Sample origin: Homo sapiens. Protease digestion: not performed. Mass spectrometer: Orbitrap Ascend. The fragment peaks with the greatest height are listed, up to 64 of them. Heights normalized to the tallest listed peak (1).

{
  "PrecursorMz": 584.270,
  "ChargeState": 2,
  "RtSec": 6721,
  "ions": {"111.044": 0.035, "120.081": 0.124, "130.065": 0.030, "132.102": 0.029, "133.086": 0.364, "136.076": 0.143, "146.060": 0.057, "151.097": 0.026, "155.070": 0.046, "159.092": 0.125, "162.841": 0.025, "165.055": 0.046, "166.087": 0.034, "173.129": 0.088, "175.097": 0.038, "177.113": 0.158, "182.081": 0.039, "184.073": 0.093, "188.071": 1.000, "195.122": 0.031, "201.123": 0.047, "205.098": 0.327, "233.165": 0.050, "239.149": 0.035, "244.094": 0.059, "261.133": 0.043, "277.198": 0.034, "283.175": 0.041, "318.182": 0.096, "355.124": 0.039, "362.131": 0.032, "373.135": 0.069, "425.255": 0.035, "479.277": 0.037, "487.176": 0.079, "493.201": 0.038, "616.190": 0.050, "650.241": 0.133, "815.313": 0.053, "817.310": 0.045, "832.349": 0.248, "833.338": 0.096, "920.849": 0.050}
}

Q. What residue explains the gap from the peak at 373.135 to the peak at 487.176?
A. Gap 114.041: asparagine (N), residue mass 114.043.

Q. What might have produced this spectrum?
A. NEENYISLW (confident)

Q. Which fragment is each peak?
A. 205.098: y1+, 832.349: b7-H2O+, 136.076: immonium Y, 650.241: b5+, 159.092: immonium W, 833.338: b7-NH3+, 318.182: y2+, 487.176: b4+, 373.135: b3+, 244.094: b2+, 355.124: b3-H2O+

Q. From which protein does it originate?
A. Nucleoporin Nup43 (NUP43, Q8NFH3), residues 39 to 47.

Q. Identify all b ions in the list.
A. b2, b3, b4 and b5.